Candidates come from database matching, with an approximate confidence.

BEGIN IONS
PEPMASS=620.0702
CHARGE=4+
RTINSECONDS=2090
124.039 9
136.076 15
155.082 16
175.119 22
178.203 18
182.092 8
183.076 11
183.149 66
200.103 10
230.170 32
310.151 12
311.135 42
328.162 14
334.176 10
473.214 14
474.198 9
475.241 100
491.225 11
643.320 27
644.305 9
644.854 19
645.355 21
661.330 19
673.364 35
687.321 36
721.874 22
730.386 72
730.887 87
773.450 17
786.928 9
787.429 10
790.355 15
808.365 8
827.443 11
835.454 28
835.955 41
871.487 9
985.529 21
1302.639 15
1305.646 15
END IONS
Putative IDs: {"QAQYLGM(+15.99)PINGPFK(+229.16)PDHYR": "99%"}
Modifications: oxidation on M7 and a TMT 6/10/11-plex tag on K14; Elemental formula: C110[13C]4H170N29[15N]O30S; Theoretical neutral mass: 2476.2524 Da; Mass error: -0.3 ppm; Share of listed intensity explained: 81%; Bonds covered: 12 of 18; Neutral mass: 2476.252 Da
Marked peaks: 175.119 y1, 475.241 y3, 687.321 y5, 644.854 y8++, 673.364 y9++, 730.386 y10++, 786.928 y11++, 835.454 y12++, 200.103 b2, 328.162 b3, 491.225 b4, 661.330 b6, 808.365 b7, 721.874 y10-NH3++, 182.092 b2-H2O, 183.076 b2-NH3, 310.151 b3-H2O, 311.135 b3-NH3, 473.214 b4-H2O, 474.198 b4-NH3, 643.320 b6-H2O, 644.305 b6-NH3, 790.355 b7-H2O, 155.082 GP internal, 334.176 YLG internal, 136.076 Imm-Y, 230.170 intact tag, 645.355 y8++ isotope, 730.887 y10++ isotope, 787.429 y11++ isotope, 835.955 y12++ isotope

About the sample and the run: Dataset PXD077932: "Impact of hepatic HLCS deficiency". The sample was sourced from Mus musculus. Recorded for this sample: run type: fraction series; material: liver; genotype: Hlcs floxed; time: 24 h fasted; tmt mix: eGFP-injected control and iCre-injected Hlcs liver knockout; fraction: 2. Protease for the digest: trypsin. MS/MS on Orbitrap Fusion Lumos, fragmentation by HCD.